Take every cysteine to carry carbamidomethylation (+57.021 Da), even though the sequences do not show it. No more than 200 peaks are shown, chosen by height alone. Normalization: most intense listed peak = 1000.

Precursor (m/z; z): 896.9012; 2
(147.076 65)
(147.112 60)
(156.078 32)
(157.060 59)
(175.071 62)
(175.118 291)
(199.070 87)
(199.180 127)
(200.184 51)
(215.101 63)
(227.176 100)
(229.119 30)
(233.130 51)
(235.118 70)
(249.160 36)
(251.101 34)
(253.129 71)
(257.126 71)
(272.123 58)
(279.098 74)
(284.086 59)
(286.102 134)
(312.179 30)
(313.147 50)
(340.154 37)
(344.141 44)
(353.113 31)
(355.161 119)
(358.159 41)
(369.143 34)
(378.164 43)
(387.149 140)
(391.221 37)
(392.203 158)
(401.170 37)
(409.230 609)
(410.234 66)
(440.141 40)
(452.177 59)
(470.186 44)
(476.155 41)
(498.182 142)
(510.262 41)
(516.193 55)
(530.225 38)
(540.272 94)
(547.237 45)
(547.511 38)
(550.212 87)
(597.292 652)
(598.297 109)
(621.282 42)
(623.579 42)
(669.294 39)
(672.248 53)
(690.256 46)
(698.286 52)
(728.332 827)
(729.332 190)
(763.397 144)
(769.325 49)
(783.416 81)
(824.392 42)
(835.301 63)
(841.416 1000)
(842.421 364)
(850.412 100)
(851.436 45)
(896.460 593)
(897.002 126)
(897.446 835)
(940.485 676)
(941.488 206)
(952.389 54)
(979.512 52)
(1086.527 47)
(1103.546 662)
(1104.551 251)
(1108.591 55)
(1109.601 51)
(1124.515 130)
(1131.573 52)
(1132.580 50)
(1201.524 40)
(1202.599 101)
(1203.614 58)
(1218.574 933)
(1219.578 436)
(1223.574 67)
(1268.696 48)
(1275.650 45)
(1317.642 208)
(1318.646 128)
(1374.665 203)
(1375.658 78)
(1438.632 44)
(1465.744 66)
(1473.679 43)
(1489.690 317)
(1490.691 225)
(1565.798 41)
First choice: SSEN(deam)GVDYVIMGMPHR
How sure: secure, 99%
PTMs: deamidation on N4 | Molecular formula: C75H117N21O26S2 | Calculated mass: 1791.7920 Da | Explained intensity: 67% | Bonds covered: 14 of 15 | Taxon: Homo sapiens
Peak identities:
- 841.416: y7
- 1218.574: y10
- 728.332: y6
- 940.485: y8
- 1103.546: y9
- 597.292: y5
- 409.230: y3
- 1219.578: y10 13C
- 842.421: y7 13C
- 1489.690: y13
- 175.118: y1
- 1104.551: y9 13C
- 1490.691: y13 13C
- 1317.642: y11
- 941.488: y8 13C
- 1374.665: y12
- 729.332: y6 13C
- 392.203: y3-NH3
- 387.149: N(deam)GVD internal
- 286.102: b3-H2O
- 1318.646: y11 13C
- 598.297: y5 13C
- 540.272: y4
- 1375.658: y12 13C
- 279.098: DY internal
- 235.118: PH internal
- 410.234: y3 13C
- 147.076: a2
- 215.101: VD internal
- 835.301: b8-H2O
- 175.071: b2
- 157.060: b2-H2O
- 272.123: N(deam)GV internal
- 952.389: b9
- 672.248: b7-H2O
- 1086.527: y9-NH3
- 690.256: b7
- 378.164: VDY internal
- 824.392: y7-NH3
- 391.221: y3-H2O
- 251.101: DY-CO internal
- 312.179: y2

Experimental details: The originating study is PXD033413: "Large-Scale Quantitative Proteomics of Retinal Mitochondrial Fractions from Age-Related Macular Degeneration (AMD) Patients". The sample was taken from Homo sapiens. The sample: material: retinal pigment epithelium, organelle-enriched fraction; clinical group: no AMD (Minnesota Grading System stage 1). Proteins were digested with trypsin. Spectrometer: Orbitrap Fusion Lumos.